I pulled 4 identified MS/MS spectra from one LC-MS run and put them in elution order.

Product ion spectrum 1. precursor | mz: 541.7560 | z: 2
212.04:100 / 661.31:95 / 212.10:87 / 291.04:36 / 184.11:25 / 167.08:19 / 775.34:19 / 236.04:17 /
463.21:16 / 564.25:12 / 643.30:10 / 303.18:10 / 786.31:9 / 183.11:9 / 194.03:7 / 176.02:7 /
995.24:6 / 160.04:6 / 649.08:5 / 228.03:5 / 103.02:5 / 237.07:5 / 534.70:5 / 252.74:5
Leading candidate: [Gln->pyro-Glu]-QVPNPTC[Carbamidomethyl]GAR
Conf.: 0.99
Ions assigned:
a2: 183.11
y3: 303.18
y4: 463.21
y5: 564.25
y6-H2O: 643.30
y6: 661.31
y7: 775.34

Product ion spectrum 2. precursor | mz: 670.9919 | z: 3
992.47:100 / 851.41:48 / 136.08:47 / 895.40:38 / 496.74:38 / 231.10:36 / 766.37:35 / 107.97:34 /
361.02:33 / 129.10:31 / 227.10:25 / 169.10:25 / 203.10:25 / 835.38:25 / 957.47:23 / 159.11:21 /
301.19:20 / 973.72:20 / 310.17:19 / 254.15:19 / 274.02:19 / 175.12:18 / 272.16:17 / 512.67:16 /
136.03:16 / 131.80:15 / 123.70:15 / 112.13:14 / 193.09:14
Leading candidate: TEYKESLPAPENNDLYK
Conf.: 0.90
Ions assigned:
y1-H2O: 129.10
Imm-Y: 136.08
internal PA: 169.10
a2: 203.10
internal PE: 227.10
b2: 231.10
y2: 310.17
y8(2+): 496.74
y6: 766.37
b7: 851.41
y7: 895.40
y8: 992.47

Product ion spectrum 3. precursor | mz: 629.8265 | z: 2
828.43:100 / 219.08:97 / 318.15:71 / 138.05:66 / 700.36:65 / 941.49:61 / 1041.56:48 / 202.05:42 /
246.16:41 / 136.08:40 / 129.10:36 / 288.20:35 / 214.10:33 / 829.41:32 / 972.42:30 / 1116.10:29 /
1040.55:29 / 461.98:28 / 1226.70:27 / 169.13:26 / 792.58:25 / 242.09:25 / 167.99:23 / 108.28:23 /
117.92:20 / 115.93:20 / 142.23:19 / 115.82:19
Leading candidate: AM[Oxidation]VLGAPLEDAR
Conf.: 0.90
Ions assigned:
b2: 219.08
y2: 246.16
b3: 318.15
y6: 700.36
y8: 828.43
y9: 941.49
y10: 1040.55

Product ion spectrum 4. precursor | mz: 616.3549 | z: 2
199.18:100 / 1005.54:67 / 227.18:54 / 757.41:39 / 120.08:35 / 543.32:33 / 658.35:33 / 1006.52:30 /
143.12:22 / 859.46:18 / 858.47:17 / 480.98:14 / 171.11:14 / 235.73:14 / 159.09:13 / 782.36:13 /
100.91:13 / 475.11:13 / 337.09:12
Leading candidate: IIFTVDGTPIR
Conf.: 0.99
Ions assigned:
Imm-F: 120.08
a2: 199.18
b2: 227.18
y5: 543.32
y6: 658.35
y7: 757.41
y8: 858.47
y9: 1005.54

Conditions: The study's record names Physcomitrium patens and Arabidopsis thaliana. enzyme=trypsin. Tandem mass spectra were obtained on Q Exactive.